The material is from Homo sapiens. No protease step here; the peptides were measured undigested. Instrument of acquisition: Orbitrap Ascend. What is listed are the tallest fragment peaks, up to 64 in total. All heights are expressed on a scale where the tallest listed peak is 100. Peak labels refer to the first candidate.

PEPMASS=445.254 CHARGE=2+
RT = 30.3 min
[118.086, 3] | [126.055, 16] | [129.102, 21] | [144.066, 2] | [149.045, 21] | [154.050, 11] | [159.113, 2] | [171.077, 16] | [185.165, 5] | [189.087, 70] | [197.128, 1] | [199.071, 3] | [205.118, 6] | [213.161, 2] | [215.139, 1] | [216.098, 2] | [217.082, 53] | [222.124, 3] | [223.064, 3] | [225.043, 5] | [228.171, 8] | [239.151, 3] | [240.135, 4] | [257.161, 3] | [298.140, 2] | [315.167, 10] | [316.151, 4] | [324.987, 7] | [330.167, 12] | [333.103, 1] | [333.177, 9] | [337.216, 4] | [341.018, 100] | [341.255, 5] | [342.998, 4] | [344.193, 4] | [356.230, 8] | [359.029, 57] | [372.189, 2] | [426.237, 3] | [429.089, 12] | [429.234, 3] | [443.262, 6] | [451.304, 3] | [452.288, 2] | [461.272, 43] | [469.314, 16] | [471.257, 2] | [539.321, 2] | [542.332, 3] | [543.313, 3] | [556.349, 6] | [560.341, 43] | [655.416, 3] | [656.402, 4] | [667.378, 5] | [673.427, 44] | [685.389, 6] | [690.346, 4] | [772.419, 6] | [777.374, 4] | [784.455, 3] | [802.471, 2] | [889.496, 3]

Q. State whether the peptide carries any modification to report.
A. No.

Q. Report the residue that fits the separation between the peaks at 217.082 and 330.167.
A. Gap of 113.085 observed, consistent with residue mass 113.084 for leucine or isoleucine (L/I).

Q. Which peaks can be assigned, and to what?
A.
mz,ion
118.086,y1
185.165,int IV-28
189.087,a2
199.071,b2-18
205.118,y2
213.161,int IV
216.098,int QS
217.082,b2
228.171,int VK
257.161,int KQ
315.167,y3-18
316.151,y3-17
330.167,b3
333.177,y3
337.216,y6(2+)
341.255,int IVK
344.193,int KQS
356.230,int VKQ
429.234,b4
443.262,y4-18
461.272,y4
469.314,int IVKQ
539.321,b5-18
542.332,y5-18
543.313,y5-17
560.341,y5
655.416,y6-18
656.402,y6-17
667.378,b6-18
673.427,y6
685.389,b6
772.419,b7
784.455,y7-18
802.471,y7
889.496,precursor

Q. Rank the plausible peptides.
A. SEIVKQSV
Estimated probability: 99%